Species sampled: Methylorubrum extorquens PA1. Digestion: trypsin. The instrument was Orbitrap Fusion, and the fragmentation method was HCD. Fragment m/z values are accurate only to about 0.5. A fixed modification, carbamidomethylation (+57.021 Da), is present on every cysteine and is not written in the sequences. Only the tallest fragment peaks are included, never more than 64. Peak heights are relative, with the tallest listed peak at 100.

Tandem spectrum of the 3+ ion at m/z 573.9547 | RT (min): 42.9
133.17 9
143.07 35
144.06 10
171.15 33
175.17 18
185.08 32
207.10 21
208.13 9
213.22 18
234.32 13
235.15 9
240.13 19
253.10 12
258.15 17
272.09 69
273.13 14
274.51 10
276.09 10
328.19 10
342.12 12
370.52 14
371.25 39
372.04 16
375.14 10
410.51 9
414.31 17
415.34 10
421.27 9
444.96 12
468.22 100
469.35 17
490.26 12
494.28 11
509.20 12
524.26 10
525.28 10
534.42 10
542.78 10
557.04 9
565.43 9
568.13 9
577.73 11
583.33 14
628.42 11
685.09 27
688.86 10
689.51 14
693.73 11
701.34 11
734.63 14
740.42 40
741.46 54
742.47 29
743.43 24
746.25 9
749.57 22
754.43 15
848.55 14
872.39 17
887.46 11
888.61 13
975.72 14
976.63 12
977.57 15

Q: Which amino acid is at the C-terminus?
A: Residue: arginine (R).

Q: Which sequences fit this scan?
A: {"IVGDHGGIVECDPVPR": "confident, 99%"}

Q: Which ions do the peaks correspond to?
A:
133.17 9 unknown
143.07 35 unknown
144.06 10 unknown
171.15 33 unknown
175.17 18 y1
185.08 32 a2
207.10 21 unknown
208.13 9 unknown
213.22 18 b2
234.32 13 unknown
235.15 9 unknown
240.13 19 unknown
253.10 12 unknown
258.15 17 unknown
272.09 69 y2
273.13 14 unknown
274.51 10 unknown
276.09 10 unknown
328.19 10 unknown
342.12 12 unknown
370.52 14 unknown
371.25 39 y3
372.04 16 unknown
375.14 10 b8^2+
410.51 9 unknown
414.31 17 unknown
415.34 10 unknown
421.27 9 unknown
444.96 12 unknown
468.22 100 y4
469.35 17 y4 M+1
490.26 12 unknown
494.28 11 a5
509.20 12 unknown
524.26 10 unknown
525.28 10 unknown
534.42 10 unknown
542.78 10 y9^2+
557.04 9 unknown
565.43 9 unknown
568.13 9 p-H2O^3+
577.73 11 unknown
583.33 14 y5
628.42 11 unknown
685.09 27 unknown
688.86 10 unknown
689.51 14 unknown
693.73 11 unknown
701.34 11 unknown
734.63 14 unknown
740.42 40 unknown
741.46 54 unknown
742.47 29 unknown
743.43 24 unknown
746.25 9 unknown
749.57 22 unknown
754.43 15 y14^2+
848.55 14 b9
872.39 17 y7
887.46 11 unknown
888.61 13 unknown
975.72 14 unknown
976.63 12 unknown
977.57 15 b10

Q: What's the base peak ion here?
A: The m/z 468.22 peak is y4, meaning the last 4 residues (PVPR), charge 1+.

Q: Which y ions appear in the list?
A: y1, y2, y3, y4, y5, y7, y9 and y14.